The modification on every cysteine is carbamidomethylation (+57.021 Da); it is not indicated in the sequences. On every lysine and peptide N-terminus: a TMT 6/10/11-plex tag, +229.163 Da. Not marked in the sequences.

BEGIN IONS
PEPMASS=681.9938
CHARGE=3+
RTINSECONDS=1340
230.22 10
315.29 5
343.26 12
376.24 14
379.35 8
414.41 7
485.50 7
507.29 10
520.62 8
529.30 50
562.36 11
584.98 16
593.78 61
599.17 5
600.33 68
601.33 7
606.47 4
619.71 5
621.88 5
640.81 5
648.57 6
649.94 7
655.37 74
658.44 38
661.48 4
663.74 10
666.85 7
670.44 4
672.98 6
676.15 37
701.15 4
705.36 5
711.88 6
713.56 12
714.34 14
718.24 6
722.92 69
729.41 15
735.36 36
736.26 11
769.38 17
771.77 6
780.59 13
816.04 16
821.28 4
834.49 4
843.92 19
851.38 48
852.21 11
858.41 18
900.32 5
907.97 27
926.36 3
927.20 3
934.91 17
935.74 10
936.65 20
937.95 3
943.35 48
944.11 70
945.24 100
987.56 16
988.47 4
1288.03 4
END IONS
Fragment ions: 655.37 is b10 2+, 722.92 is y10 2+, 600.33 is b4, 593.78 is y8 2+, 529.30 is y7 2+, 943.35 is y6, 851.38 is y13 2+, 658.44 is y9 2+, 676.15 is precursor-H2O 3+, 735.36 is y4, 858.41 is b6, 769.38 is b12 2+, 816.04 is y12 2+, 584.98 is y8-H2O 2+, 987.56 is b7, 729.41 is b5, 376.24 is y1, 780.59 is y11 2+, 343.26 is b1, 736.26 is y4 isotope, 507.29 is y2, 414.41 is b2, 601.33 is b4 isotope, 315.29 is a1, 988.47 is b7 isotope, 926.36 is y6-NH3
Candidate: LAADEEENADNNMK with a sodium ion in place of a proton (+21.982 Da) (unlocalised) (0.90)

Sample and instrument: Species listed for the study: Homo sapiens and Mus musculus. Sample details: material: sorted blood reticulocytes; method: TMT multiplexed, SPS-MS3 with FAIMS; fraction: BPRP fraction 05. Digestion was done with trypsin. The data were collected using CID fragmentation. Fragment tolerance: 0.5 m/z.